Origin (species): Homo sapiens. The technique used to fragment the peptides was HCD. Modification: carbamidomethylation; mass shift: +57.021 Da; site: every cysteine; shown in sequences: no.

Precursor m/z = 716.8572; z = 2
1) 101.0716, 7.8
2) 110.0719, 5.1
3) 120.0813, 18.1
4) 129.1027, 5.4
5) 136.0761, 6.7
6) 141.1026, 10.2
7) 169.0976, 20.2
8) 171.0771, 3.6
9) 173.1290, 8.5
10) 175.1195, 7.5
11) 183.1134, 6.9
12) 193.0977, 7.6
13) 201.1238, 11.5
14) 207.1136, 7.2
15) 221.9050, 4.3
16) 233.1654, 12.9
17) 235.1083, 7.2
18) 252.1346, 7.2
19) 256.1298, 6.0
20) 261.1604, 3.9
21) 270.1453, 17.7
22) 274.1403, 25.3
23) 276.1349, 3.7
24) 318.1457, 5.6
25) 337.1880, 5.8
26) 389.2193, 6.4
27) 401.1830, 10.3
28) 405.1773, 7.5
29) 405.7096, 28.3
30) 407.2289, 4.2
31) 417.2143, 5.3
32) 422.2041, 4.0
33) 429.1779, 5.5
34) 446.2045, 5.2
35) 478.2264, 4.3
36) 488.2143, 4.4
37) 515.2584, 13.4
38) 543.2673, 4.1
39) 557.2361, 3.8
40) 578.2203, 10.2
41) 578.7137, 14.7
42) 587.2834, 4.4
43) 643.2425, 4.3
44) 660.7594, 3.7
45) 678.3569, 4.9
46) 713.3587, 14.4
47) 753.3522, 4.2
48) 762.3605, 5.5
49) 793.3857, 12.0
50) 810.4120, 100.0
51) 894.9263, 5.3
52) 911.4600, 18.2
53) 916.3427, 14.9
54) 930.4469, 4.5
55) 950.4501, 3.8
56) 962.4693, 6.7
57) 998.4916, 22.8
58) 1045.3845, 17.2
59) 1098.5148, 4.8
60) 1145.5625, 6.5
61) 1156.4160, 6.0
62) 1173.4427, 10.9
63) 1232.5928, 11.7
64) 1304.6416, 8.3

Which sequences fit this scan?
VTSFSTPPTPERN
How sure: very strong

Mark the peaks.
810.4120 -> y7; 405.7096 -> y7²⁺; 998.4916 -> y9; 911.4600 -> y8; 120.0813 -> Imm-F; 270.1453 -> b3-H2O; 713.3587 -> y6; 515.2584 -> y4; 793.3857 -> y7-NH3; 1232.5928 -> y11; 201.1238 -> b2; 401.1830 -> y3-NH3; 173.1290 -> a2; 207.1136 -> SF-CO internal; 235.1083 -> SF internal; 183.1134 -> b2-H2O; 1145.5625 -> y10; 417.2143 -> b4-H2O; 678.3569 -> PPTPER internal

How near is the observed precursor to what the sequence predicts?
The calculated value is m/z 716.8570, and the resulting error is +0.3 ppm.

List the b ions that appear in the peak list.
b2.

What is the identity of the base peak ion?
The ion y7 accounts for m/z 810.4120: the last 7 residues (PPTPERN), charge 1+.

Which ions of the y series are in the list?
y4, y6, y7, y8, y9, y10 and y11.